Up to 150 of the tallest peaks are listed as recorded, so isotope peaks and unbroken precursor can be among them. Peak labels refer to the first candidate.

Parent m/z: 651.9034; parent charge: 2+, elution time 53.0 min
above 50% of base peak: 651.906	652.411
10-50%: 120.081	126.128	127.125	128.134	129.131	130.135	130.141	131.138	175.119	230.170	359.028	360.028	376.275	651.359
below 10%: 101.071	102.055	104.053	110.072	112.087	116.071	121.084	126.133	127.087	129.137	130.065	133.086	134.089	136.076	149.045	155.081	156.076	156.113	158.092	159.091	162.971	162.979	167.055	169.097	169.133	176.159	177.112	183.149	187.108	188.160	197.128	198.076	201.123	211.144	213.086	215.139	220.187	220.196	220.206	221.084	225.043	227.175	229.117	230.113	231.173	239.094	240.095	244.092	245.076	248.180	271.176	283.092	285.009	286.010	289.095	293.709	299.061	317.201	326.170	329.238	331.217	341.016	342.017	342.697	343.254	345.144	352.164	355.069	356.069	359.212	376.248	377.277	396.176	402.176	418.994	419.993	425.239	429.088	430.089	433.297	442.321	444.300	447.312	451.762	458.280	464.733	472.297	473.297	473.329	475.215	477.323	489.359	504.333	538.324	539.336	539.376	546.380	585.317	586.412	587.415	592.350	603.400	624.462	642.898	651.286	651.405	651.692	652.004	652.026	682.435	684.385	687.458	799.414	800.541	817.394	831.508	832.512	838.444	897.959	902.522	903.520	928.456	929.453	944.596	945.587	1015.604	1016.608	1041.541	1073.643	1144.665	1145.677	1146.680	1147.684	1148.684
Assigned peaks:
175.12  y1 +R
831.51  y7
944.60  y8 +L
359.21  b1 +[TMT6plex]-E
472.30  b2 +L
682.44  b4 +PI
902.52  b6 +YG
1015.60  b7 +L
158.09  y1-NH3
271.18  y2-NH3
331.22  a1
444.30  a2
642.90  precursor-H2O++
651.91  precursor++
102.06  immonium E
112.09  immonium R-NH3
136.08  immonium Y
230.17  whole tag
126.13  tag reporter
126.13  tag reporter
127.13  tag reporter
128.13  tag reporter
129.13  tag reporter
129.14  tag reporter
130.14  tag reporter
130.14  tag reporter
131.14  tag reporter
231.17  whole tag isotope
473.30  b2 isotope
652.41  precursor++ isotope
832.51  y7 isotope
903.52  b6 isotope
1016.61  b7 isotope
Top hit: [TMT6plex]-ELPIYGLLR (0.99)
PTMs: a TMT 6/10/11-plex tag on the N-terminus
Chemical formula: C59[13C]4H104N13[15N]O15
Explained intensity: 56%
Precursor neutral mass: 1301.792 Da
Order not shown by the fragments: P3-I4, Y5-G6

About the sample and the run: Sample: Oceanidesulfovibrio marinus. Sample details: run type: fraction series; strain: CS1; material: cells. Peptides were produced with trypsin as the protease. MS/MS on Q Exactive Plus, fragmentation by HCD.